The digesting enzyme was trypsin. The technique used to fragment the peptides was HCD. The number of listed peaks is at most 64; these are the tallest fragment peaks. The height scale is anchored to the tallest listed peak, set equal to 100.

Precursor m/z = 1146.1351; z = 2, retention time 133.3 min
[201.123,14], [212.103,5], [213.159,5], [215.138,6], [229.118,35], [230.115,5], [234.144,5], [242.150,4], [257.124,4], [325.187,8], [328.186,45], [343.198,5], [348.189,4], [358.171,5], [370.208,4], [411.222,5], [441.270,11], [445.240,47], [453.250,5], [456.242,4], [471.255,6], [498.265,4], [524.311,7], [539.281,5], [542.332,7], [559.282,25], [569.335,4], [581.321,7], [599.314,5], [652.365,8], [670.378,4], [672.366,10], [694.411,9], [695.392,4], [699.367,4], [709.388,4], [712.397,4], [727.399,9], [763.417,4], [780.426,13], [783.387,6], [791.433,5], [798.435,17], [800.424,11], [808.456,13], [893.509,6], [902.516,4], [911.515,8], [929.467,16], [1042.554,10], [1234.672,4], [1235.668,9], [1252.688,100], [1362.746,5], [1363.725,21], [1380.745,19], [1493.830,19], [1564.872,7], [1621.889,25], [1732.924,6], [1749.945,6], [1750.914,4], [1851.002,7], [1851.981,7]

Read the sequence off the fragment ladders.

Charge 2+ and m/z 1146.1351 put the neutral mass of the precursor at 2290.256 Da.

Reading from the C-terminal end, the y series starts at water plus a proton (19.018):
y2 234.144: +215.126 = a gap (could be K + S, in either order)
y3 348.189: +114.045 = N
y4 445.240: +97.051 = P
y5 559.282: +114.042 = N
y6 672.366: +113.084 = L/I
y7 800.424: +128.058 = Q
y8 929.467: +129.043 = E
y9 1042.554: +113.087 = L/I
y11 1252.688: +210.134 = a gap (could be L/I + P, in either order)
y12 1380.745: +128.057 = Q
y13 1493.830: +113.085 = L/I
y14 1564.872: +71.042 = A
y15 1621.889: +57.017 = G
y16 1749.945: +128.056 = Q
y17 1851.002: +101.057 = T
Remainder from the last y ion to MH+: 440.26 = a gap of unknown composition

b-ion series, N-terminus onward, starting at 1.007 (a proton):
b2 229.118: +228.111 = a gap (could be D + L/I, or E + V, or M + P, in either order)
b3 328.186: +99.068 = V
b4 441.270: +113.084 = L/I
b6 670.378: +229.108 = a gap (could be Q + T, in either order)
b7 727.399: +57.021 = G
b8 798.435: +71.036 = A
b9 911.515: +113.080 = L/I

That gives <gap 228.111>VLTQGALQ<gap 210.134>LEQLNPN<gap 215.126>; these steps do not settle the rest. Mass does not tell L from I, so L stands for either.

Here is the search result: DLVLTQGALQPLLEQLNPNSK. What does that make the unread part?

228.111 = DL (calculated 228.111)
210.134 = PL (calculated 210.137)
215.126 = SK (calculated 215.127)
The whole peptide comes to 2290.253 Da, against 2290.256 measured.

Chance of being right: 99%
Fragment assignments:
  1252.688 y11
  445.240 y4
  328.186 b3
  229.118 b2
  559.282 y5
  1621.889 y15
  1363.725 y12-NH3
  1493.830 y13
  1380.745 y12
  798.435 b8
  929.467 y8
  201.123 a2
  780.426 b8-H2O
  441.270 b4
  800.424 y7
  672.366 y6
  1042.554 y9
  1235.668 y11-NH3
  694.411 internal-PLLEQL
  727.399 b7
  911.515 b9
  652.365 b6-H2O
  325.187 internal-LNP
  1851.002 y17
  1564.872 y14
  524.311 b5-H2O
  893.509 b9-H2O
  215.138 internal-LT
  1749.945 y16
  1732.924 y16-NH3
  212.103 internal-NP
  343.198 internal-LTQ
  213.159 internal-LV
  234.144 y2
  1362.746 y12-H2O
  230.115 internal-TQ
  358.171 internal-TQGA
  242.150 internal-LQ
  709.388 b7-H2O
  370.208 internal-QGAL
  670.378 b6
  348.189 y3
  257.124 internal-QGA
  1234.672 y11-H2O